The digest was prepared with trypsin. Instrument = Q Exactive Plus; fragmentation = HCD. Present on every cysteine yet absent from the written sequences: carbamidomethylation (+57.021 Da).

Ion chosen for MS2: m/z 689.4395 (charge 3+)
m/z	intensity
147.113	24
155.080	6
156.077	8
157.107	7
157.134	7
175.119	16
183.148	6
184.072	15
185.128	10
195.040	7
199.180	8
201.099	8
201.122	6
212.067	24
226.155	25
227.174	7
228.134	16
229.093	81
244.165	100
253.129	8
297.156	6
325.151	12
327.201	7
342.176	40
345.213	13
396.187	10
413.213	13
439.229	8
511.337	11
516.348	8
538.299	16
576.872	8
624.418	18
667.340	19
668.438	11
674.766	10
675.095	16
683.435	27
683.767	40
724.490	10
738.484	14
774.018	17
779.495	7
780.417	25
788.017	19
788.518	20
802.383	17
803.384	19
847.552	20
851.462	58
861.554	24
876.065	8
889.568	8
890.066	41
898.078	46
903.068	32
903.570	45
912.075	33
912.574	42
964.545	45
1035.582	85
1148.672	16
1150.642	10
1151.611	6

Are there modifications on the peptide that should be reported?
No.

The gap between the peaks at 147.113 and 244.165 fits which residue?
The residue mass of proline (P) is 97.053, which matches the gap of 97.052.

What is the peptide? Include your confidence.
RQILLPFRKPLIVFTPK, 0.99

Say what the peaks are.
* 147.113 = y1
* 226.155 = y2-H2O
* 244.165 = y2
* 327.201 = y3-H2O
* 345.213 = y3
* 511.337 = b4
* 576.872 = b9^2+
* 624.418 = b5
* 683.435 = p-H2O^3+
* 683.767 = p-NH3^3+
* 738.484 = b12^2+
* 788.017 = b13^2+
* 788.518 = b13^2+ 13C
* 861.554 = b14^2+
* 903.068 = b15-H2O^2+
* 903.570 = b15-H2O^2+ 13C
* 912.075 = b15^2+
* 912.574 = b15^2+ 13C
Further peaks fit a co-eluting peptide: NNIALALEVTYR, 2+, precursor 688.88. Ions: y1 175.119, b2 229.093, b3 342.176, b4 413.213, y3 439.229, y4 538.299, y5 667.340, y7 851.462, y8 964.545, y9 1035.582, y10 1148.672